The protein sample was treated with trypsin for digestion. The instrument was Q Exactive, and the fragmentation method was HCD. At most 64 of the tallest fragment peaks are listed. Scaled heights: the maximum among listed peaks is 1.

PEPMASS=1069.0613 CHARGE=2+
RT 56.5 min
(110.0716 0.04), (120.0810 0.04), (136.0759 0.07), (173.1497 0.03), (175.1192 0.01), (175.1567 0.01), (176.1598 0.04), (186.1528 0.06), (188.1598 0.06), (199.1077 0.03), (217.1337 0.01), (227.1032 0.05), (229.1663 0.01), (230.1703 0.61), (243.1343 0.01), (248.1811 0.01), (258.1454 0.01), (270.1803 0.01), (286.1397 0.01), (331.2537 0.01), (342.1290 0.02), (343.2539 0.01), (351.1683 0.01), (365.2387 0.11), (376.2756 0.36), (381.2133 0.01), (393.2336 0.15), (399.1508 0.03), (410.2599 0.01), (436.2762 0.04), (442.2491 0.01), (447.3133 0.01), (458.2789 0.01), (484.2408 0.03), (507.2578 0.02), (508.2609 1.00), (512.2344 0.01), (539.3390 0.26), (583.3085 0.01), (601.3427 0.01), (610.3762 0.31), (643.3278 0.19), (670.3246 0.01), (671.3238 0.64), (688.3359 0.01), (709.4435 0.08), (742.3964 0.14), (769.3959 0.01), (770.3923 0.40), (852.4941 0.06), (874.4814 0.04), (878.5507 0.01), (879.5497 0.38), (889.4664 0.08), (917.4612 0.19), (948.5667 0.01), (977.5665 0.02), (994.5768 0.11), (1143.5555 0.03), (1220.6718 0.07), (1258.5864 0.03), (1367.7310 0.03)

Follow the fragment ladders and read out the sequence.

In neutral form, the 2+ precursor at m/z 1069.0613 has a mass of 2136.108 Da.

y ladder from the C-terminus, baseline water + proton = 19.018:
y1 376.2756: +357.2578 = K(+229.16)
y2 539.3390: +163.0634 = Y
y3 610.3762: +71.0372 = A
y4 709.4435: +99.0673 = V
y6 879.5497: +170.1062 = a gap that fits A + V, or G + L/I (order open)
y7 994.5768: +115.0271 = a gap consistent with D
y9 1220.6718: +226.0950 = a gap that fits E + P (order open)
y10 1367.7310: +147.0592 = F
Subtract the last y ion from the whole peptide (MH+): 769.38 = a gap (residues unknown)

In the b series, reading runs from the N-terminus and begins at a proton (1.007):
b1 393.2336: +392.2263 = Y with the terminal +229.16
b2 508.2609: +115.0273 = D
b3 671.3238: +163.0629 = Y
b4 770.3923: +99.0685 = V
b5 917.4612: +147.0689 = F
b7 1143.5555: +226.0943 = a gap that fits E + P (order open)
b8 1258.5864: +115.0309 = a gap consistent with D

Combined: (+229.16)-YDYVF[gap 226.0943][gap 115.0309][gap 170.1062]VAYK(+229.16). These steps give only the mass of each gap.

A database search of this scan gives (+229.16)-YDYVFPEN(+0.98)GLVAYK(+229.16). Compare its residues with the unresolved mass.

226.0943: PE, 226.095 by calculation
115.0309: N(+0.98), 115.027 by calculation
170.1062: GL, 170.106 by calculation
Its calculated mass is 2136.119 Da, and the precursor gives 2136.108.

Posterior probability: 90%
Assigned peaks: 376.2756 (y1) | 539.3390 (y2) | 610.3762 (y3) | 709.4435 (y4) | 879.5497 (y6) | 994.5768 (y7) | 1220.6718 (y9) | 1367.7310 (y10) | 393.2336 (b1) | 508.2609 (b2) | 671.3238 (b3) | 770.3923 (b4) | 917.4612 (b5) | 1143.5555 (b7) | 1258.5864 (b8) | 365.2387 (a1) | 643.3278 (a3) | 742.3964 (a4) | 889.4664 (a5) | 199.1077 (int PE-CO) | 227.1032 (int PE) | 270.1803 (int GLV) | 286.1397 (int N(+0.98)GL) | 342.1290 (int PEN(+0.98)) | 399.1508 (int PEN(+0.98)G) | 507.2578 (int YVFP) | 512.2344 (int PEN(+0.98)GL) | 120.0810 (Imm-F) | 136.0759 (Imm-Y) | 230.1703 (intact tag)